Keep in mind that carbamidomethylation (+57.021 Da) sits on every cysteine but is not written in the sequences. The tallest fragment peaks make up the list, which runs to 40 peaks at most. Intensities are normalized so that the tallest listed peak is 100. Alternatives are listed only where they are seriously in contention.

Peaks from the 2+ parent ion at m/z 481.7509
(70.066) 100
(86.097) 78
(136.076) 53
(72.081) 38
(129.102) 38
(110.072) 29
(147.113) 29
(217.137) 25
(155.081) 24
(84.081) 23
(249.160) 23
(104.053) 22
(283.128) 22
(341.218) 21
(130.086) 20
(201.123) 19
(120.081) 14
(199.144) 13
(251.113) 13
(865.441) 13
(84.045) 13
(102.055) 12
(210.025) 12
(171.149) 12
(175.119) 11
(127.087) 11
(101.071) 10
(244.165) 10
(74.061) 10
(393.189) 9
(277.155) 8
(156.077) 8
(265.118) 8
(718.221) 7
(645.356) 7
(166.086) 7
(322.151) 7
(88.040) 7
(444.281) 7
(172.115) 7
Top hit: PGYSNPTVK, probability 99%
Elemental formula: C43H67N11O14
Mass error: +0.4 ppm
Cleavages seen: 5 of 8
Observed mass: 961.487 Da
Residues whose order the peaks leave open: S4-N5, P6-V8
Peaks accounted for: 70.07 [P immonium], 72.08 [V immonium], 74.06 [T immonium], 84.08 [K-NH3 immonium], 127.09 [a2], 129.10 [y1-H2O], 130.09 [y1-NH3], 136.08 [Y immonium], 147.11 [y1], 155.08 [b2], 444.28 [y4], 645.36 [y6], 865.44 [y8]

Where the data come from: The sample was taken from Porites lobata. Conditions of this sample: material: coral fragment; extract: host S9 post-mitochondrial protein fraction, tryptic digest. Peptides were generated by digestion with trypsin. The spectra come from Q Exactive, and fragmentation was by HCD.